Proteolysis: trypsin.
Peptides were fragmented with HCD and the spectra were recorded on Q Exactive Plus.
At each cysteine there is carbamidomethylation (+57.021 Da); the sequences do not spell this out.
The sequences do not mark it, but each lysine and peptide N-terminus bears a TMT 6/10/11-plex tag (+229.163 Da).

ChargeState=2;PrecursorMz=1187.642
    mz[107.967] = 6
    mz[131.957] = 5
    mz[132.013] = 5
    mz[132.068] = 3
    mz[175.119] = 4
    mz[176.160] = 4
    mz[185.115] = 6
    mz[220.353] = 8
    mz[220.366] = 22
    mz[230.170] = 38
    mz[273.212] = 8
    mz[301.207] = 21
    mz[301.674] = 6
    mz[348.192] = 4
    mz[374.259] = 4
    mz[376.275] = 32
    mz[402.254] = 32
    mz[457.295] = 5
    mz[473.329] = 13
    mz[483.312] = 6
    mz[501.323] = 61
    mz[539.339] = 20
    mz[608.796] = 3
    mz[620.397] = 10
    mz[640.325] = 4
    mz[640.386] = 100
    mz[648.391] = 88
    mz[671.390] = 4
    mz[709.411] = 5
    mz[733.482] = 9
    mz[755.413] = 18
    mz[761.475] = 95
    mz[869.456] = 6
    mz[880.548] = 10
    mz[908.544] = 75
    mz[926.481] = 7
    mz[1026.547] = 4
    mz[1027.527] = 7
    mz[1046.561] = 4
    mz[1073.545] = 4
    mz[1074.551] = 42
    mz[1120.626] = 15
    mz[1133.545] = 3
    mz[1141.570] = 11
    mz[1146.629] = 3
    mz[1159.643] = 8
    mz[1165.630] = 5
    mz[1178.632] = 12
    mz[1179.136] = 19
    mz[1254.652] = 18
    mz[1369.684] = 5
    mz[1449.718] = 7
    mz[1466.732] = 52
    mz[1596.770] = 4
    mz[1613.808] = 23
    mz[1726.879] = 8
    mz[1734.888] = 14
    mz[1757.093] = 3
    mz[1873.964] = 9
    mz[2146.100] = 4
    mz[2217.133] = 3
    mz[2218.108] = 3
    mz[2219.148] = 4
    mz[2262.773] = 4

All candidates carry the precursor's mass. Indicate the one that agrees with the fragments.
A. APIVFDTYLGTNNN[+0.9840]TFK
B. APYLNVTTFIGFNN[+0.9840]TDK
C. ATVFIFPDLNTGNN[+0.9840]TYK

The answer is C. The counts of b and y ions that match are 2 for A, 2 for B and 22 for C.

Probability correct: 99%
Assigned peaks: 640.386 = y3; 761.475 = b5; 648.391 = b4; 908.544 = b6; 501.323 = b3; 1466.732 = y11; 230.170 = cleaved tag; 402.254 = b2; 376.275 = y1; 1613.808 = y12; 301.207 = b1; 539.339 = y2; 1179.136 = precursor-H2O^2+ iso1; 755.413 = y4; 1254.652 = y9; 1120.626 = b8; 1734.888 = b14; 473.329 = a3; 1178.632 = precursor-H2O^2+; 1141.570 = y8; 620.397 = a4; 880.548 = a6; 733.482 = a5; 1873.964 = y14; 273.212 = a1; 1726.879 = y13; 926.481 = y6; 1027.527 = y7; 483.312 = b3-H2O; 869.456 = y5; 1369.684 = y10; 1596.770 = y12-NH3; 374.259 = a2; 348.192 = internal TVF